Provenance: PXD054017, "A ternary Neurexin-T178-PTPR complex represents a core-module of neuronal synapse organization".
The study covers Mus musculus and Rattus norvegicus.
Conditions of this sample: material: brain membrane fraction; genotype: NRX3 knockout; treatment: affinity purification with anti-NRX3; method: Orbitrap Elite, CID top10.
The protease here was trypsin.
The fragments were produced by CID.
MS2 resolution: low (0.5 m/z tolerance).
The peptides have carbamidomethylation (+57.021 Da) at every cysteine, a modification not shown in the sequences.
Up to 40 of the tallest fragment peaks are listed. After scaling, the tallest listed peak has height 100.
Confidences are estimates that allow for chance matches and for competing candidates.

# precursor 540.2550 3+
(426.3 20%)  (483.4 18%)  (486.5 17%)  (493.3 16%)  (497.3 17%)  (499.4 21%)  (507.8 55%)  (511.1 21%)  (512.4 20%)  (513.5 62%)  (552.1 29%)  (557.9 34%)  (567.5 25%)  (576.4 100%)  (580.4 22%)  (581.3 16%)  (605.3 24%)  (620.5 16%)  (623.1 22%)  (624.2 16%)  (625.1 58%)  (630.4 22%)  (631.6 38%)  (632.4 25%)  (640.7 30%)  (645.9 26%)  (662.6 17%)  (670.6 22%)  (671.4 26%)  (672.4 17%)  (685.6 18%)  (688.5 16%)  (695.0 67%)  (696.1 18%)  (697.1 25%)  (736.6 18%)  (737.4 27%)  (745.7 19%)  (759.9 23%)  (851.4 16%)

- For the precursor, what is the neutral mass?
  That works out to 1617.743 Da: (m/z − 1.00728) × 3.

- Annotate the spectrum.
  576.4: y9++
507.8: y8++
640.7: y10++
552.1: y4
737.4: y6
605.3: b5
426.3: y7++
851.4: y7

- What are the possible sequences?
  [Gln->pyro-Glu]-QNLEHYNGKEFEK - 0.99

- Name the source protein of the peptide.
  Sickle tail protein (Skt, A2AQ25, Mus musculus), residues 982 to 994 (shared; other genes: 3).

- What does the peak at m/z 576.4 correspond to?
  m/z 576.4 is due to y9++, that is, the last 9 residues (HYNGKEFEK), charge 2+.